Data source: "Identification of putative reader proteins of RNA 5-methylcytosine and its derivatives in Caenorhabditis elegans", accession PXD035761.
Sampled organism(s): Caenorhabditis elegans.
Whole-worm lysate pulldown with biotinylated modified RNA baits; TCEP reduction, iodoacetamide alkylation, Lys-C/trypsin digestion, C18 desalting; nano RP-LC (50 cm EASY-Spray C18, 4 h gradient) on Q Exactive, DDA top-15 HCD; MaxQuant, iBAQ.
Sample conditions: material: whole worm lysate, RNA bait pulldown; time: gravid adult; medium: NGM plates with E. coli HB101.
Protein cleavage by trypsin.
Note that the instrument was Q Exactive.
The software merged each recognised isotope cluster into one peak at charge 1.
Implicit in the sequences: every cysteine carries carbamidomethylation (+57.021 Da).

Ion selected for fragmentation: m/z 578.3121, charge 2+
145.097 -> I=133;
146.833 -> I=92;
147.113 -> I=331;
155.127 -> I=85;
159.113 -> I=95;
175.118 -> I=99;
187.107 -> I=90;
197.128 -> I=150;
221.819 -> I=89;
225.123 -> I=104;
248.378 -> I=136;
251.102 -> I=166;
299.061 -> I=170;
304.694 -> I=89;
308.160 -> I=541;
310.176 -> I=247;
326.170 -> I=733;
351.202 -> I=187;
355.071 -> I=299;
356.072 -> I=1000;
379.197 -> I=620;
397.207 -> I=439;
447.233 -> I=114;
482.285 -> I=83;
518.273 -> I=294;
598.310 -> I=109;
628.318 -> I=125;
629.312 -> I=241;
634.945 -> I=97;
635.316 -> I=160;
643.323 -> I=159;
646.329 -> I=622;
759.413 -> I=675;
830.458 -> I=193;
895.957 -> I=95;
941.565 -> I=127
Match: (pyro)-QLTALQAHYK
Confidence: very strong, 99%
Modified residues: cyclisation to pyroglutamate on the N-terminus
Calculated monoisotopic mass: 1154.6084 Da
Bond coverage: 8 of 9
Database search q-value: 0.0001
Organism: Caenorhabditis elegans
Precursor neutral mass: 1154.610 Da
Residues whose order the peaks leave open: Q1-L2
Fragment matches: 147.113 [y1], 310.176 [y2], 447.233 [y3], 518.273 [y4], 646.329 [y5], 759.413 [y6], 830.458 [y7], 225.123 [b2], 326.170 [b3], 397.207 [b4], 308.160 [b3-18], 379.197 [b4-18], 197.128 [a2]